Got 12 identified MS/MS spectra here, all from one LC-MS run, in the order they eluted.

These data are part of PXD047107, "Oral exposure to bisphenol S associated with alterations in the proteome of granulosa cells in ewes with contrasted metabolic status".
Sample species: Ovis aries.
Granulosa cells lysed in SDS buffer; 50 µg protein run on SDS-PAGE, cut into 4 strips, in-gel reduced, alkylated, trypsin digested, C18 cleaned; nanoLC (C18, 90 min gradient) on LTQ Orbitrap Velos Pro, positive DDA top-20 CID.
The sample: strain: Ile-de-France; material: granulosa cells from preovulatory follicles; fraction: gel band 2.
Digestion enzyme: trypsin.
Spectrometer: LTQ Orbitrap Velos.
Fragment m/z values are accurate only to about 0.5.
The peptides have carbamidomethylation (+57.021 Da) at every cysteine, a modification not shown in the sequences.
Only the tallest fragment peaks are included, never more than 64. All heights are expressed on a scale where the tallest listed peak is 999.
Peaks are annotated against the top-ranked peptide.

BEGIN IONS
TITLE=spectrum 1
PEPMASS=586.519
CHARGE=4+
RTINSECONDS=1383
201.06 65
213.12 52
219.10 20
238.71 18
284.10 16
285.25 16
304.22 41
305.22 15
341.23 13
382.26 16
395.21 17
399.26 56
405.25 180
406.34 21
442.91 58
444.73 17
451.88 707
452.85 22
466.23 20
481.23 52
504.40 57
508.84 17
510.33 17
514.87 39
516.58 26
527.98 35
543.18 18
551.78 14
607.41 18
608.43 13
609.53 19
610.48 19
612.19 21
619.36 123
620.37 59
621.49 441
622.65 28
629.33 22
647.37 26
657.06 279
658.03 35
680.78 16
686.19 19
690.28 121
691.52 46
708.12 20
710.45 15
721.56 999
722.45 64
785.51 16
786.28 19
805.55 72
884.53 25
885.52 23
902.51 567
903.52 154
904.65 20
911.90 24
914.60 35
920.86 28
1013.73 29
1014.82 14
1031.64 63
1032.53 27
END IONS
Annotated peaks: 304.22 [y2] | 405.25 [y3] | 504.40 [y4] | 619.36 [y5] | 690.28 [y6] | 805.55 [y7] | 902.51 [y8] | 451.88 [y8²⁺] | 1031.64 [y9] | 629.33 [b6] | 914.60 [b9] | 514.87 [b11²⁺] | 621.49 [b13²⁺] | 657.06 [b14²⁺] | 721.56 [b15²⁺] | 884.53 [y8-H2O] | 406.34 [y3+i] | 620.37 [y5+i] | 903.52 [y8+i] | 1032.53 [y9+i]
Candidates: {"APEHGHGVEGGNVAEPDADVTER": "very high"}
Source protein: Hemopexin (HPX, A0AC11BH07)

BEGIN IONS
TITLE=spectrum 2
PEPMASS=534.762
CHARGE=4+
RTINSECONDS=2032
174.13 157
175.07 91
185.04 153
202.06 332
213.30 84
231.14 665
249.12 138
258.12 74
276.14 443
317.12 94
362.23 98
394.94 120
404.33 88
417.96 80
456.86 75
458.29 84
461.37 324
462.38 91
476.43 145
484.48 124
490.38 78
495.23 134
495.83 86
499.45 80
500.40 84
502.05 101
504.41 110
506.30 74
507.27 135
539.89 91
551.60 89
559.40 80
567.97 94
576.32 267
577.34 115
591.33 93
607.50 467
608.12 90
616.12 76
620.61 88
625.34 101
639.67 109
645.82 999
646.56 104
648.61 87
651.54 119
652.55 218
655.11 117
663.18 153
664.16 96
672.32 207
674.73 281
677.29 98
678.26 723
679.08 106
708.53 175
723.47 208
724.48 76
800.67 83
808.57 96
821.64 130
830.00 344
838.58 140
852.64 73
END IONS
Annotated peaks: 276.14 [y2] | 404.33 [y3] | 461.37 [y4] | 231.14 [y4²⁺] | 576.32 [y5] | 723.47 [y6] | 495.23 [y8²⁺] | 616.12 [y10²⁺] | 456.86 [y11³⁺] | 490.38 [y12³⁺] | 808.57 [y13²⁺] | 607.50 [y15³⁺] | 645.82 [y16³⁺] | 202.06 [b2] | 317.12 [b3] | 838.58 [b14²⁺] | 258.12 [y2-H2O] | 185.04 [b2-NH3] | 174.13 [a2] | 462.38 [y4+i] | 577.34 [y5+i] | 724.48 [y6+i]
Candidates: {"NSDGFFTHKLHEFDGKTR": "very high"}

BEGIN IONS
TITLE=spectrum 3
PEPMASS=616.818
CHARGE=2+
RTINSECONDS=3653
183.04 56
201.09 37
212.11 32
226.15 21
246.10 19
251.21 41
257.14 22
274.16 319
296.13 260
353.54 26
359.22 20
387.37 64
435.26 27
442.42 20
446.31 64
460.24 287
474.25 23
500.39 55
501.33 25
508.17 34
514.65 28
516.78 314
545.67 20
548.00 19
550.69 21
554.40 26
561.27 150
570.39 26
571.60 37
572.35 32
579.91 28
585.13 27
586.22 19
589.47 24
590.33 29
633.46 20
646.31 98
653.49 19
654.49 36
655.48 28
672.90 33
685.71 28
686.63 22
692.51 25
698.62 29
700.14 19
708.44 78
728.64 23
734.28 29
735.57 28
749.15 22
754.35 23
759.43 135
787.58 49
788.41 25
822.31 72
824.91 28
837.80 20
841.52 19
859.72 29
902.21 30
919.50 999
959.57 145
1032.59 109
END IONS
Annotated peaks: 274.16 [y2] | 446.31 [y4] | 561.27 [y5] | 708.44 [y6] | 822.31 [y7] | 919.50 [y8] | 460.24 [y8²⁺] | 1032.59 [y9] | 516.78 [y9²⁺] | 201.09 [b2] | 787.58 [b7] | 959.57 [b9] | 257.14 [y2-NH3] | 183.04 [b2-H2O] | 296.13 [b3-H2O] | 654.49 [b6-H2O] | 759.43 [a7] | 788.41 [b7+i]
Candidates: {"VTLPNFDGDVR": "very high"}

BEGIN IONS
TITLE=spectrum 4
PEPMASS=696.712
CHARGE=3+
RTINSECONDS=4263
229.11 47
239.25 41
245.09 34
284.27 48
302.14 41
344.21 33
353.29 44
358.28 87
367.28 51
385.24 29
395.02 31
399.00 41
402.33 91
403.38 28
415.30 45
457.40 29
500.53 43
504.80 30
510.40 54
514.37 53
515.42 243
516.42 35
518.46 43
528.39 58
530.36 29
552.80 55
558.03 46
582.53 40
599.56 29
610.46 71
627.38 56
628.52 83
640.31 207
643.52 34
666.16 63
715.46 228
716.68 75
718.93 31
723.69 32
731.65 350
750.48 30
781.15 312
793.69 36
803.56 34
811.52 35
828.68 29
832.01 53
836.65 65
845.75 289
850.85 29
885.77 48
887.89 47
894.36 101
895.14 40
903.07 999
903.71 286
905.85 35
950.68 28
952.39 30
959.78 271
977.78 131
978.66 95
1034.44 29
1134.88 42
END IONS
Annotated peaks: 530.36 [y4] | 643.52 [y5] | 552.80 [y9²⁺] | 610.46 [y10²⁺] | 731.65 [y12²⁺] | 781.15 [y13²⁺] | 845.75 [y14²⁺] | 903.07 [y15²⁺] | 959.78 [y16²⁺] | 640.31 [y16³⁺] | 284.27 [b3] | 528.39 [b5] | 627.38 [b6] | 894.36 [y15-H2O²⁺ or y15-NH3²⁺]
Candidates: {"GLIDEVNQDFTGRINKLR": "very high"}

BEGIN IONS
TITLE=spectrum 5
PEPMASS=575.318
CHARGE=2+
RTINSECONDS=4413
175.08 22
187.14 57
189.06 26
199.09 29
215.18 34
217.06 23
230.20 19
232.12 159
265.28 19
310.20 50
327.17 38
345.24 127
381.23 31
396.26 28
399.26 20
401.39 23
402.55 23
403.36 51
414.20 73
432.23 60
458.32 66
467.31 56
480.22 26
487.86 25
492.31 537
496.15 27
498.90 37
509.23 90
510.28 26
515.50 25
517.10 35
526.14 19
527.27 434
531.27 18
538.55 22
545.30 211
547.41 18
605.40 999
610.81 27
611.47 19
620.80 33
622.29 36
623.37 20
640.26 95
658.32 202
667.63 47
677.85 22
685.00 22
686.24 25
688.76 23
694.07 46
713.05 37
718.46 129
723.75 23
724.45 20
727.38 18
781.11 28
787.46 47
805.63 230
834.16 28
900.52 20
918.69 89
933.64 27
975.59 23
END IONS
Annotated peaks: 175.08 [y1] | 232.12 [y2] | 492.31 [y4] | 605.40 [y5] | 718.46 [y6] | 805.63 [y7] | 933.64 [y8] | 467.31 [y8²⁺] | 217.06 [b2] | 432.23 [b4] | 545.30 [b5] | 658.32 [b6] | 918.69 [b8] | 975.59 [b9] | 215.18 [y2-NH3] | 199.09 [b2-H2O] | 327.17 [b3-H2O] | 414.20 [b4-H2O] | 527.27 [b5-H2O] | 640.26 [b6-H2O] | 900.52 [b8-H2O] | 189.06 [a2] | 345.24 [y3 or b3]
Candidates: {"DTQSIIFLGR": "very high"}

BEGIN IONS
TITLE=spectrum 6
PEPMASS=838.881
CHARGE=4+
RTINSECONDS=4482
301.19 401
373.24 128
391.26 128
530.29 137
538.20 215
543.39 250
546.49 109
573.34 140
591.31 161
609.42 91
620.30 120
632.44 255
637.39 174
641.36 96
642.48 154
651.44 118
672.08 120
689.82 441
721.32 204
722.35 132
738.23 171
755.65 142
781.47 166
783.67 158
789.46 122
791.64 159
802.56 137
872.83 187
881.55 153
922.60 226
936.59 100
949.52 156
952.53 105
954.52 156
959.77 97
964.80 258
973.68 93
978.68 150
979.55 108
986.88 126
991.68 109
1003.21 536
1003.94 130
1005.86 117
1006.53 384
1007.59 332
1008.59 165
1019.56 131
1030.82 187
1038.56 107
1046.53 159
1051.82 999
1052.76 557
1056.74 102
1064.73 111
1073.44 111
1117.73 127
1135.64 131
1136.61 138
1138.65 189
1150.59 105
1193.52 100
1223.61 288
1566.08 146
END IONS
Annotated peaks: 301.19 [y3] | 543.39 [y5] | 642.48 [y6] | 789.46 [y7] | 949.52 [y8] | 1006.53 [y9] | 1135.64 [y10] | 632.44 [y11²⁺] | 689.82 [y12²⁺] | 978.68 [y17²⁺] | 959.77 [y25³⁺] | 1051.82 [y27³⁺] | 591.31 [b5] | 738.23 [b6] | 721.32 [b6-NH3] | 1136.61 [b10-H2O] | 1193.52 [b21-H2O²⁺]
Candidates: {"TVM[Oxidation]ENFVAFVDKCCAADDKEGCFVLEGPK": "very high"}

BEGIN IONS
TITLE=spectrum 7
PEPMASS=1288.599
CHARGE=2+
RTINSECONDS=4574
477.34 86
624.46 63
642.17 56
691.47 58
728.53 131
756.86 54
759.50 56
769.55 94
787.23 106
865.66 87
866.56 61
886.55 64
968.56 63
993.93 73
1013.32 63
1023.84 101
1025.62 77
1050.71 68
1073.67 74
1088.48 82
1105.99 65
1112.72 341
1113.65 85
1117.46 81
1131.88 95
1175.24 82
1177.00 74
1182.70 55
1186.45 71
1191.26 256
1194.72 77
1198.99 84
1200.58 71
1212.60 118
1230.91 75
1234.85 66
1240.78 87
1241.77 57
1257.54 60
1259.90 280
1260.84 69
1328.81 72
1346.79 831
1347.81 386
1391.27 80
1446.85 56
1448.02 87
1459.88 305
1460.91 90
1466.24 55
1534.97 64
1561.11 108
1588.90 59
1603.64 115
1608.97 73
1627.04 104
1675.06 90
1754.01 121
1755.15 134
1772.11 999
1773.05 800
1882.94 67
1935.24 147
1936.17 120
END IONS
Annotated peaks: 728.53 [y6] | 865.66 [y7] | 1025.62 [y8] | 1112.72 [y9] | 1259.90 [y10] | 1346.79 [y11] | 1459.88 [y12] | 1561.11 [y13] | 1675.06 [y14] | 1772.11 [y15] | 886.55 [y15²⁺] | 1935.24 [y16] | 1117.46 [b9] | 1230.91 [b10] | 1328.81 [y11-H2O] | 1754.01 [y15-H2O] | 1023.84 [y17-H2O²⁺] | 624.46 [b5-H2O] | 1212.60 [b10-H2O] | 1446.85 [b12-H2O] | 1448.02 [b12-NH3] | 1534.97 [b13-NH3] | 866.56 [y7+i] | 1113.65 [y9+i] | 1260.84 [y10+i] | 1347.81 [y11+i] | 1460.91 [y12+i] | 1755.15 [y15-H2O+i] | 1773.05 [y15+i] | 1936.17 [y16+i]
Candidates: {"YTTFEYPNTISFSCHTGFYLK": "very high"}

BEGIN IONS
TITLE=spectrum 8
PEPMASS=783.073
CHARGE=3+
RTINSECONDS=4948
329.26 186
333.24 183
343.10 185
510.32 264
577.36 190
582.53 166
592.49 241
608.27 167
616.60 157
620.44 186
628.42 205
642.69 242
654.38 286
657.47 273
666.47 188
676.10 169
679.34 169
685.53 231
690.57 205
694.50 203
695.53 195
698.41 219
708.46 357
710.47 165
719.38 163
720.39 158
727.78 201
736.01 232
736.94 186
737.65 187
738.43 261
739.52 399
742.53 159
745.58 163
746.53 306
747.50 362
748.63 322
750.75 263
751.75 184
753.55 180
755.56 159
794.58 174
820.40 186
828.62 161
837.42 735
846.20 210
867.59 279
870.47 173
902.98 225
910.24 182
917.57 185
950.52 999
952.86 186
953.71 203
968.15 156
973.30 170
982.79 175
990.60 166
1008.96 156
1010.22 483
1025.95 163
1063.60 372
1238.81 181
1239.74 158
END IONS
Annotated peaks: 333.24 [y2] | 577.36 [y4] | 708.46 [y5] | 837.42 [y6] | 950.52 [y7] | 1063.60 [y8] | 846.20 [y14²⁺] | 902.98 [y15²⁺] | 953.71 [y16²⁺] | 1010.22 [y17²⁺] | 329.26 [b3] | 657.47 [b6] | 690.57 [b13-H2O²⁺] | 820.40 [y6-NH3 or b15²⁺]
Candidates: {"ISQLTNMGPTKLLIEMEDWK": "very high"}

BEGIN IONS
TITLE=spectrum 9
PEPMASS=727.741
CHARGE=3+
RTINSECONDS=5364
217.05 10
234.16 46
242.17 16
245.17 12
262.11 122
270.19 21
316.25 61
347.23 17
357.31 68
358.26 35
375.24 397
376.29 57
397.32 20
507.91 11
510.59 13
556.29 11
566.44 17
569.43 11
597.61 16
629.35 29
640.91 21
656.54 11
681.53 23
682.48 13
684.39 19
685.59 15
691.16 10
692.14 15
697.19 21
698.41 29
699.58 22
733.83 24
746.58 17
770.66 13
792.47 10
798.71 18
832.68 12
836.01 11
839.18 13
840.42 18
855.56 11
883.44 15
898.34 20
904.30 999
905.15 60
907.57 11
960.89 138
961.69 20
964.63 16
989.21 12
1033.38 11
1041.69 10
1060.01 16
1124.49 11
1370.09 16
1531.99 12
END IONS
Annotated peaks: 397.32 [y3] | 904.30 [y16²⁺] | 960.89 [y17²⁺] | 640.91 [y17³⁺] | 262.11 [b2] | 375.24 [b3] | 698.41 [b6] | 681.53 [b6-NH3] | 234.16 [a2] | 376.29 [b3+i] | 682.48 [b6-NH3+i]
Candidates: {"NFIPLLNPVSQDFVSLLHK": "very high"}

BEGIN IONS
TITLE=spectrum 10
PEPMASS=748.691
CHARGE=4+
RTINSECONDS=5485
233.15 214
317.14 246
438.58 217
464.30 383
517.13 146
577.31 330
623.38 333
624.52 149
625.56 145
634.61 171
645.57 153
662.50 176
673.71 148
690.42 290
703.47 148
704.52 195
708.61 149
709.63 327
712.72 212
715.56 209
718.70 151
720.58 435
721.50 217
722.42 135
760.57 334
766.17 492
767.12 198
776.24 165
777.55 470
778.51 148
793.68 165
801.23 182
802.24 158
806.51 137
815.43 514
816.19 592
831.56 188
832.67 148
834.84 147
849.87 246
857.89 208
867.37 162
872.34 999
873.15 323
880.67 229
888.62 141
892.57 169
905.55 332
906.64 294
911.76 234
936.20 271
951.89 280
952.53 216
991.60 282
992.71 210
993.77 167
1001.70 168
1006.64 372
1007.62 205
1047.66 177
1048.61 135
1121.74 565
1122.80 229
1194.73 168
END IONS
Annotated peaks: 317.14 [y3] | 464.30 [y4] | 577.31 [y5] | 690.42 [y6] | 777.55 [y7] | 905.55 [y8] | 1006.64 [y9] | 1121.74 [y10] | 720.58 [b6] | 709.63 [b12²⁺] | 766.17 [b13²⁺] | 815.43 [b14²⁺] | 872.34 [b15²⁺] | 936.20 [b16²⁺] | 888.62 [y8-NH3] | 721.50 [b6+i] | 778.51 [y7+i] | 1007.62 [y9+i] | 1122.80 [y10+i]
Candidates: {"TTVRFDRPFLIAIVLKDTQSIIFLGK": "very high"}
Source protein: Serpin domain-containing protein (JEQ12_008022, A0A835ZPL0)

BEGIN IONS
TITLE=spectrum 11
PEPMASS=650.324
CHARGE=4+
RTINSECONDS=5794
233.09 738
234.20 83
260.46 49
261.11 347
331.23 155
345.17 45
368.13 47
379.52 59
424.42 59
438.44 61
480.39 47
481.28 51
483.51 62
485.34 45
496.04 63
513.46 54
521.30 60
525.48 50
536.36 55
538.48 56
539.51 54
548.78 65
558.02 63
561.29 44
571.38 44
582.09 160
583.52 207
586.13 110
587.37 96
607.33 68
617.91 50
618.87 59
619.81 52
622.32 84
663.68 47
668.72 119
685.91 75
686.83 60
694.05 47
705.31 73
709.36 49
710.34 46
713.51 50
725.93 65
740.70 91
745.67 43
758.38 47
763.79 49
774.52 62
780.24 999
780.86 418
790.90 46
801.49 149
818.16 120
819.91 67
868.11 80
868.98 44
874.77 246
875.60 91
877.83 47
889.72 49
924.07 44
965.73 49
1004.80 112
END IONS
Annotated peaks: 331.23 [y2] | 582.09 [y10²⁺] | 740.70 [y13²⁺] | 790.90 [y14²⁺] | 780.24 [y21³⁺] | 818.16 [y22³⁺] | 261.11 [b2] | 622.32 [y11-H2O²⁺] | 868.11 [y16-H2O²⁺] | 233.09 [a2]
Candidates: {"FLYGEHVDGTAFVIFGVQDGDRR": "very high"}

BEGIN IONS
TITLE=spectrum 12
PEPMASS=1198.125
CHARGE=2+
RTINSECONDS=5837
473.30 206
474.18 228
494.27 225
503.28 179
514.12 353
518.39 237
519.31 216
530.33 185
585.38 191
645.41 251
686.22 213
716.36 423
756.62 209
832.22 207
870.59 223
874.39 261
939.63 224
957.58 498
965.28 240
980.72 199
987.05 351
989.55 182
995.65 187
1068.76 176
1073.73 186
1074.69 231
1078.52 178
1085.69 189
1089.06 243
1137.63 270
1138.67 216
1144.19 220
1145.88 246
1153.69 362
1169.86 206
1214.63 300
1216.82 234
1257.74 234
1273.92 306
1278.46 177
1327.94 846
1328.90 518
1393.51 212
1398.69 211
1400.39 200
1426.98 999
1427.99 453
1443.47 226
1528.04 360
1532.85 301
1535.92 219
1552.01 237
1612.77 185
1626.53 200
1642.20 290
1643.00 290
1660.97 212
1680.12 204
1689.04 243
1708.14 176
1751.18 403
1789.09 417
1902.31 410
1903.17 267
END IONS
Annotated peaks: 494.27 [y5] | 1552.01 [y14] | 1680.12 [y15] | 1751.18 [y16] | 530.33 [b5] | 645.41 [b6] | 716.36 [b7] | 957.58 [b9] | 1085.69 [b10] | 1214.63 [b11] | 1327.94 [b12] | 1426.98 [b13] | 1528.04 [b14] | 1642.20 [b15] | 1789.09 [b16] | 1902.31 [b17] | 1153.69 [b21²⁺] | 939.63 [b9-H2O] | 1068.76 [y10 or b10-NH3] | 1328.90 [b12+i] | 1427.99 [b13+i] | 1903.17 [b17+i]
Candidates: {"ISEEADAKLKEIVTNFLAGFEA": "very high"}
Source protein: ATP synthase subunit alpha (JEQ12_012011, A0A8N7XJ64)